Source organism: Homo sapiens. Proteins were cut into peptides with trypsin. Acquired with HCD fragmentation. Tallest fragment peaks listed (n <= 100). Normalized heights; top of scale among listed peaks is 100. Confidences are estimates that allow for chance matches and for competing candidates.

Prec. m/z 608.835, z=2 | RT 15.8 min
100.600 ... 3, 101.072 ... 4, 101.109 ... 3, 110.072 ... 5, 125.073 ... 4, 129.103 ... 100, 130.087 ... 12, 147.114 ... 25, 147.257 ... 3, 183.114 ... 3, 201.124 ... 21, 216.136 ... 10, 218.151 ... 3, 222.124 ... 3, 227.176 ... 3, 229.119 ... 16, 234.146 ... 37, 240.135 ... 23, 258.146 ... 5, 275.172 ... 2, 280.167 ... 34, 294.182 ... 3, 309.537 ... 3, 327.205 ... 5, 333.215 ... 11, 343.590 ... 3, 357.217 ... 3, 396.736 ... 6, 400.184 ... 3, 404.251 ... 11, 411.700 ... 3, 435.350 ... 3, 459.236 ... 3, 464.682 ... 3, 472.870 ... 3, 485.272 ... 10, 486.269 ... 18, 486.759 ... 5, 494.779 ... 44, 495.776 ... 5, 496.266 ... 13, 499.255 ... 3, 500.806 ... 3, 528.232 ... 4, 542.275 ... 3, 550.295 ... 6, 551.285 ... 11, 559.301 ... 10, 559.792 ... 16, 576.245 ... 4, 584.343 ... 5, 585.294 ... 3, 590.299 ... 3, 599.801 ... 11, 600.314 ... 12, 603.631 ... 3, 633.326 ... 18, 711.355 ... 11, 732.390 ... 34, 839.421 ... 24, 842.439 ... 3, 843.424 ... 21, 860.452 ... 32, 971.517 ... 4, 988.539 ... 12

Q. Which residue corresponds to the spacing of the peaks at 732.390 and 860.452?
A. Difference 128.062, in line with glutamine (Q) (residue mass 128.059).

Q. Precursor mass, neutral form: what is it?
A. The m/z less the proton mass (1.00728), all multiplied by 2, is 1215.655 Da.

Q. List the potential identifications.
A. VEKQVNDAVSK - 99%

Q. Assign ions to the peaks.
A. 101.072 is Imm-Q | 101.109 is Imm-K | 129.103 is y1-H2O | 130.087 is y1-NH3 | 147.114 is y1 | 201.124 is a2 | 216.136 is y2-H2O | 229.119 is b2 | 234.146 is y2 | 240.135 is internal EK-H2O | 258.146 is internal EK | 333.215 is y3 | 357.217 is b3 | 400.184 is internal VNDA | 404.251 is y4 | 485.272 is b4 | 486.269 is y9-NH3 2+ | 494.779 is y9 2+ | 550.295 is y10-H2O 2+ | 559.301 is y10 2+ | 584.343 is b5 | 600.314 is precursor-NH3 2+ | 633.326 is y6 | 732.390 is y7 | 842.439 is y8-H2O | 843.424 is y8-NH3 | 860.452 is y8 | 971.517 is y9-NH3 | 988.539 is y9